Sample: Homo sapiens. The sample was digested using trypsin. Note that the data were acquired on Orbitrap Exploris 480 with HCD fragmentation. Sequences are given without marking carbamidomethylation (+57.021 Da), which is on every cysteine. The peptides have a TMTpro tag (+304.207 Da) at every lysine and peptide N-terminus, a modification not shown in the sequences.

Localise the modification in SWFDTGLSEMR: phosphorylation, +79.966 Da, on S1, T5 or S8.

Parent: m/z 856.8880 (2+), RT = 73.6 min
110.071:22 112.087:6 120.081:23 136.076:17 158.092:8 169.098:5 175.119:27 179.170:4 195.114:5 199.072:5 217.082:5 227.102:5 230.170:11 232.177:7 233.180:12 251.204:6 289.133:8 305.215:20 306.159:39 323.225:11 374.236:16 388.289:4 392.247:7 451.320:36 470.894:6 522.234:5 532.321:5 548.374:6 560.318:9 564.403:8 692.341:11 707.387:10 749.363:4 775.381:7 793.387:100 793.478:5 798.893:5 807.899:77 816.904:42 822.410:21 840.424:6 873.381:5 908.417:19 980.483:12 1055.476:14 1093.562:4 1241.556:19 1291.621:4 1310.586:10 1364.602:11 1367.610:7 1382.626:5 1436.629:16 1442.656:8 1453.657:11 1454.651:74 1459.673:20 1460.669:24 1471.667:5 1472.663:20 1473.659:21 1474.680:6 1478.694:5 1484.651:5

The site of modification is S1; the peptide is S[Phospho]WFDTGLSEMR. Ion(s) y7 at 793.387, y8 at 908.417 and y10 at 1241.556: match for S1, no match for T5. Judged by y7 at 793.387, y8 at 908.417 and y10 at 1241.556, the fit is to S1 and not to S8.

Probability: 99%
Ion assignments: 175.119 = y1, 306.159 = y2, 522.234 = y4, 692.341 = y6, 793.387 = y7, 908.417 = y8, 1055.476 = y9, 1241.556 = y10, 158.092 = y1-NH3, 289.133 = y2-NH3, 775.381 = y7-H2O, 560.318 = b2-H3PO4, 707.387 = b3-H3PO4, 822.410 = b4-H3PO4, 980.483 = b6-H3PO4, 1093.562 = b7-H3PO4, 807.899 = p-H3PO4++, 199.072 = DT-H2O internal, 217.082 = DT internal, 112.087 = immonium R-NH3, 120.081 = immonium F, 305.215 = tag ion